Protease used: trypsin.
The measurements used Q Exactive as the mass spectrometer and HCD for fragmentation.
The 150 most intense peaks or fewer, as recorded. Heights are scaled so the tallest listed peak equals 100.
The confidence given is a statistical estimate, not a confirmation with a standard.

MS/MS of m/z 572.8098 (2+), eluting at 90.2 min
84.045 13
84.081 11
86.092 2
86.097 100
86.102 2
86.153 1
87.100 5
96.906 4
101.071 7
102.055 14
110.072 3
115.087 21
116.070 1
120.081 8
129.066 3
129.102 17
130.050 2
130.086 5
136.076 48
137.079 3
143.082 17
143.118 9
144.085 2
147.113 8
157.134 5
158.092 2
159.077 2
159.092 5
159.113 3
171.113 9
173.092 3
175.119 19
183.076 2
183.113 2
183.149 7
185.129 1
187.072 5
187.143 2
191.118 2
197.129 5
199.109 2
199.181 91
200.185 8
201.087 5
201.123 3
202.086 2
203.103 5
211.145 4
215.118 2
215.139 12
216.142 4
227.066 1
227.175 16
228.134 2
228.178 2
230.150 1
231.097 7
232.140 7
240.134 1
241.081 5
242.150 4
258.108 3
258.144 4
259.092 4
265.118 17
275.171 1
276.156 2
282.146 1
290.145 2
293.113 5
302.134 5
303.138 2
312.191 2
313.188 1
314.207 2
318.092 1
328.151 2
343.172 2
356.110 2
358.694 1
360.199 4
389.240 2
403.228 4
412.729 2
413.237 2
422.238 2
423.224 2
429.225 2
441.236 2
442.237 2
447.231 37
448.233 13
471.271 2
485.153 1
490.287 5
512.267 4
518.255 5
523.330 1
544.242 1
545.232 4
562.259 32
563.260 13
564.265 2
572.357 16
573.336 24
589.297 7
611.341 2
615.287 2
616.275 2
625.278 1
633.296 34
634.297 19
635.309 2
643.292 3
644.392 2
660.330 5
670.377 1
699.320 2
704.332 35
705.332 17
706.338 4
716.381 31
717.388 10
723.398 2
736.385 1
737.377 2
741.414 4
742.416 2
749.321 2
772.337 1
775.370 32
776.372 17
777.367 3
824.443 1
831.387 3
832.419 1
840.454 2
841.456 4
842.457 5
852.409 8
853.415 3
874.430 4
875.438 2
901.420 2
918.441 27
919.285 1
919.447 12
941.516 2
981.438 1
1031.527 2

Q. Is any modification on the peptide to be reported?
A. None to report.

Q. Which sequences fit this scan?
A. LISDPETLEK - 0.99

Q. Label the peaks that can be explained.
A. E-H2O immonium = 84.045; K-NH3 immonium = 84.081; L/I immonium = 86.097; L/I immonium iso1 = 87.100; E immonium = 102.055; y1-H2O = 129.102; y1-NH3 = 130.086; y1 = 147.113; a2 = 199.181; a2 iso1 = 200.185; b2 = 227.175; b2 iso1 = 228.178; y2-H2O = 258.144; y2 = 276.156; b3 = 314.207; int(PET) = 328.151; y6^2 = 358.694; y3 = 389.240; int(PETL) = 441.236; y4 = 490.287; y6 = 716.381; y6 iso1 = 717.388; y8-NH3 = 901.420; y8 = 918.441; y8 iso1 = 919.447; y9 = 1031.527

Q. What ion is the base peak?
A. The ion L/I immonium gives the peak at m/z 86.097; it corresponds to the immonium ion of leucine or isoleucine.

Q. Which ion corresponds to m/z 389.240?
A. The peak at m/z 389.240 belongs to y3, i.e. the last 3 residues (LEK), charge 1+.

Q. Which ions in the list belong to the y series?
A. y1, y2, y3, y4, y6, y8 and y9.

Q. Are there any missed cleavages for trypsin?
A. There are none.